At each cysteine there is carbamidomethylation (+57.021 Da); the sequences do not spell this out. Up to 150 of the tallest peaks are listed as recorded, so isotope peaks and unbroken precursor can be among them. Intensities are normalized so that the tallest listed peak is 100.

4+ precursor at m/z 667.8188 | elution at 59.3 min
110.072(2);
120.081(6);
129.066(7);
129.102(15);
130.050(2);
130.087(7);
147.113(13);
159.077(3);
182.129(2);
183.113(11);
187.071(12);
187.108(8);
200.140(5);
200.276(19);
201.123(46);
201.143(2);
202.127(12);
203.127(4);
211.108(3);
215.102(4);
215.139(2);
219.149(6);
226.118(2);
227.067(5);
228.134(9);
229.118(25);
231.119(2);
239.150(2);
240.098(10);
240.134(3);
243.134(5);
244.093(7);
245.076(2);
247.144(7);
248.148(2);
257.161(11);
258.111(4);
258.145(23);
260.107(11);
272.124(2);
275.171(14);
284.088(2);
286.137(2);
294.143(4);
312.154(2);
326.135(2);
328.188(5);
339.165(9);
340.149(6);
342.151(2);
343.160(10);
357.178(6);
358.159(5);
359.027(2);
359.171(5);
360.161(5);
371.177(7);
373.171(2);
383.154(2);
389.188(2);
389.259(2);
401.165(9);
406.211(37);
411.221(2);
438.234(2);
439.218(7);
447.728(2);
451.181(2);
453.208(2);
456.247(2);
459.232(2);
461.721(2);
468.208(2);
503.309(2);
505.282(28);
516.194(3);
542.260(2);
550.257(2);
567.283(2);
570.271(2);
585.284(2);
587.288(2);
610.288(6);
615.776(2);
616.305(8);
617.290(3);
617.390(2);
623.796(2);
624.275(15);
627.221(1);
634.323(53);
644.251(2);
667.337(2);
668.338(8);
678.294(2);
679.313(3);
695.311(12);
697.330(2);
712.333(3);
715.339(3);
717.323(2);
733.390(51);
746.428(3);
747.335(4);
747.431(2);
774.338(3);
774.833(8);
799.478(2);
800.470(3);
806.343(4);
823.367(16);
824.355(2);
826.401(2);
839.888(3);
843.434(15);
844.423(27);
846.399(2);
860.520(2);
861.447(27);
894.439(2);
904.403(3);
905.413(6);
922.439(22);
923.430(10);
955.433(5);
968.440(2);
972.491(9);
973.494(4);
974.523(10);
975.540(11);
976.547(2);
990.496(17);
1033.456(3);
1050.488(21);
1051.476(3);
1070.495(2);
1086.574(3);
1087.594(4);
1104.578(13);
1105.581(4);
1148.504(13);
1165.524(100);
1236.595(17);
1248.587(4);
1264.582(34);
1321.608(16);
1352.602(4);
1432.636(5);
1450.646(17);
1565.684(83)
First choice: DKENHAQVQDVGEDLEQVEVMQK, probability 0.98
Molecular formula: C110H178N32O43S
Calculated mass: 2667.2446 Da
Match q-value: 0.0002
Protein: Spectrin alpha chain isoform X1 (551291, A0A7M7IGA1)
Location: 1095-1117
Observed mass: 2667.246 Da
Order not fixed by the main ion series: D1-E3, N4-H5
Annotated peaks: imm(H) (110.072), y1-H2O (129.102), y1-NH3 (130.087), y1 (147.113), int. GE-CO (159.077), int. GE (187.071), int. DV-CO (187.108), int. QV-CO (200.140), int. DL-CO (201.123), int. QV-CO isotope (201.143), int. DL-CO isotope (202.127), int. DV (215.102), int. LE-CO (215.139), b2-H2O (226.118), int. ED-H2O (227.067), int. QV (228.134), int. DL (229.118), int. LE (243.134), int. EN (244.093), int. ED (245.076), y2-H2O (257.161), y2-NH3 (258.145), int. MQ (260.107), int. DVG (272.124), y2 (275.171), int. VGE (286.137), int. VEV (328.188), int. EQV-H2O (339.165), int. EDL-H2O (340.149), int. EVM-H2O (342.151), int. VQD (343.160), int. EQV (357.178), int. EDL (358.159), int. EVM (360.161), b3 (373.171), y3-NH3 (389.188), int. DVGE (401.165), y3 (406.211), b8-NH3++ (453.208), int. QVEV (456.247), b8++ (461.721), y4 (505.282), y5-H2O (616.305), y5-NH3 (617.290), b11-H2O++ (623.796), b5 (624.275), y5 (634.323), b6-NH3 (678.294), b6 (695.311), b13-NH3++ (717.323), y6 (733.390), b14-H2O++ (774.338), b14-NH3++ (774.833), b7-NH3 (806.343), b7 (823.367), b15++ (839.888), y7-H2O (843.434), y7-NH3 (844.423), y7 (861.447), a8 (894.439), b16++ (904.403), b8-NH3 (905.413), b8 (922.439), b17++ (968.440), y8-H2O (972.491), y8-H2O isotope (973.494), y8 (990.496), b9-NH3 (1033.456), b9 (1050.488), b10-NH3 (1148.504), b10 (1165.524), a11 (1236.595), b11 (1264.582), b12 (1321.608), b13-H2O (1432.636), b13 (1450.646), b14 (1565.684)

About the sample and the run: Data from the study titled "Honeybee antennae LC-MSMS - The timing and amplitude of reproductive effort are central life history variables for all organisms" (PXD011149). Sample: Apis mellifera. Digestion: trypsin. The spectra were recorded on Q Exactive.